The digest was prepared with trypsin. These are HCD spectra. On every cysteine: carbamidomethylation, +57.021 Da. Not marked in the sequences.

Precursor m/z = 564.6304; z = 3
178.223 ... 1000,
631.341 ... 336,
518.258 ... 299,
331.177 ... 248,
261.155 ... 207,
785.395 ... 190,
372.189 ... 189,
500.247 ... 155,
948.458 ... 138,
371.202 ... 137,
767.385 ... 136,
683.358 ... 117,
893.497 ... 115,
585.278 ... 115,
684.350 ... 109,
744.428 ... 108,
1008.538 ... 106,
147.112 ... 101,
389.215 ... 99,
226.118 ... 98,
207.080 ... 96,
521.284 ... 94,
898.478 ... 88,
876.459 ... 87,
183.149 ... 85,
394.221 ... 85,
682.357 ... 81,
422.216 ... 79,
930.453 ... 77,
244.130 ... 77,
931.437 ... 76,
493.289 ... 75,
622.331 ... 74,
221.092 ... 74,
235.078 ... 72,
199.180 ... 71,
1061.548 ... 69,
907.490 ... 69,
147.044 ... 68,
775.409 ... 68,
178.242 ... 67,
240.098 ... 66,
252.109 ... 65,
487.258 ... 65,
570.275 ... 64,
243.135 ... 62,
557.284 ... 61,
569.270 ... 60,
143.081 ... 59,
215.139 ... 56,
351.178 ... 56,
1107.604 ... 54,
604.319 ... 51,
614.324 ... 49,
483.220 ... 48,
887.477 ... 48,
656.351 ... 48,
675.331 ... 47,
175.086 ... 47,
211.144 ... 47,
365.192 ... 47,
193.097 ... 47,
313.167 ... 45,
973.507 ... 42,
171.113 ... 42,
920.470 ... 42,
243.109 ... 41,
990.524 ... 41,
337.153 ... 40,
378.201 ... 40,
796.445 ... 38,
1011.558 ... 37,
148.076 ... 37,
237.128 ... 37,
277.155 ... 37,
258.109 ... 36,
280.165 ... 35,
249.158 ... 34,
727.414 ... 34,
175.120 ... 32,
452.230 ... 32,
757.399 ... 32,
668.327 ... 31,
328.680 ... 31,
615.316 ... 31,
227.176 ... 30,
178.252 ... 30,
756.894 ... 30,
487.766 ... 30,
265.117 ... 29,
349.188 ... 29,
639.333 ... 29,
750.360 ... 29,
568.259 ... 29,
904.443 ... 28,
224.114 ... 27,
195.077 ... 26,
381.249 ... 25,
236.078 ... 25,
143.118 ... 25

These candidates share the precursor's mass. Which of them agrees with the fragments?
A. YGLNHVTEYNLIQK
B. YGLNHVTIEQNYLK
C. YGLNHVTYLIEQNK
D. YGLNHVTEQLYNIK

C

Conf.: confident
Peak annotations: 147.112 -> y_1, 261.155 -> y_2, 389.215 -> y_3, 518.258 -> y_4, 631.341 -> y_5, 744.428 -> y_6, 907.490 -> y_7, 1008.538 -> y_8, 1107.604 -> y_9, 221.092 -> b_2, 585.278 -> b_5, 684.350 -> b_6, 785.395 -> b_7, 948.458 -> b_8, 1061.548 -> b_9, 244.130 -> y_2-NH3, 371.202 -> y_3-H2O, 372.189 -> y_3-NH3, 500.247 -> y_4-H2O, 990.524 -> y_8-H2O, 767.385 -> b_7-H2O, 930.453 -> b_8-H2O, 931.437 -> b_8-NH3, 193.097 -> a_2, 557.284 -> a_5, 656.351 -> a_6, 757.399 -> a_7, 920.470 -> a_8, 351.178 -> int(NHV), 365.192 -> int(LNH), 378.201 -> int(TYL), 422.216 -> int(GLNH)